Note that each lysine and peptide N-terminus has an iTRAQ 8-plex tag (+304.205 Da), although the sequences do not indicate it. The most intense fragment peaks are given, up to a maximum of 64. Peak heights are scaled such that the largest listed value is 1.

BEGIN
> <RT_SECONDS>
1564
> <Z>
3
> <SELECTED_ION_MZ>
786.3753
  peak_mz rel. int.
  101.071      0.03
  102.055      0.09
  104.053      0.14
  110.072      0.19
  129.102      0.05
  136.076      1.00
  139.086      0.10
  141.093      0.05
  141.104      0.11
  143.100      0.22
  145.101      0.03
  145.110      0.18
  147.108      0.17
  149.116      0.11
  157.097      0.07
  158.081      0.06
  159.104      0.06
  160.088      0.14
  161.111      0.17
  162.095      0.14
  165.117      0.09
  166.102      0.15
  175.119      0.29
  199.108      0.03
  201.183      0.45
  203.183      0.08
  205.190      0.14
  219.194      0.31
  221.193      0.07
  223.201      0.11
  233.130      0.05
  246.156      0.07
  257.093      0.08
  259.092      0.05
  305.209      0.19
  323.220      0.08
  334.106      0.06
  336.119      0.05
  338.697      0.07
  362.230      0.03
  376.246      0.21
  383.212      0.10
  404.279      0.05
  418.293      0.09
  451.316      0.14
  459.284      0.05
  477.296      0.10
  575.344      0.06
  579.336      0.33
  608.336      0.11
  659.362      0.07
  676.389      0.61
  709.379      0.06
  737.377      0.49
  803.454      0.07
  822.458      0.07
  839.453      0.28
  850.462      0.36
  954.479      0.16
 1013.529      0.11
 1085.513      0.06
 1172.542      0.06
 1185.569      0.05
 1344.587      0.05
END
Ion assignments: y_1 +R 175.12, y_2 +A 246.16, y_3 +H 383.21, y_5 +PV 579.34, y_6 +P 676.39, y_6^2+ 338.70, y_7 +Y 839.45, y_8 +D 954.48, y_9 +M 1085.51, y_10 +S 1172.54, y_12 +GD 1344.59, b_1 +A 376.25, b_2 +T 477.30, b_3 +M 608.34, b_4 +E 737.38, b_5 +L 850.46, b_6 +Y 1013.53, b_8 +GD 1185.57, y_4-17^2+ 233.13, y_6-17 659.36, b_2-18 459.28, a_4 709.38, int(DSM) 334.11, int(YGD) 336.12, imm E 102.06, imm M 104.05, imm H 110.07, imm Y 136.08, tag ion 305.21
Suggested sequence: ATMELYGDSMDYPPVHAR (prob. 99%)
Elemental formula: C96[13C]7H157N26[15N]O32S2
Backbone bonds with an ion: 15 of 17
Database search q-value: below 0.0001
Neutral mass: 2356.104 Da

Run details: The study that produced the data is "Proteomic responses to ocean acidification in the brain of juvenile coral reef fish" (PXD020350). The sample under study is from Acanthochromis polyacanthus. Sample details: material: whole brain; time: juvenile, 5 weeks old; extract: protein, tryptic peptides, SCX fractionated; mixed channels: control and elevated CO2 (short-term, long-term, inter-generational) for sensitive and tolerant parental phenotypes. The sample was digested using trypsin. Analysis was carried out on Q Exactive HF.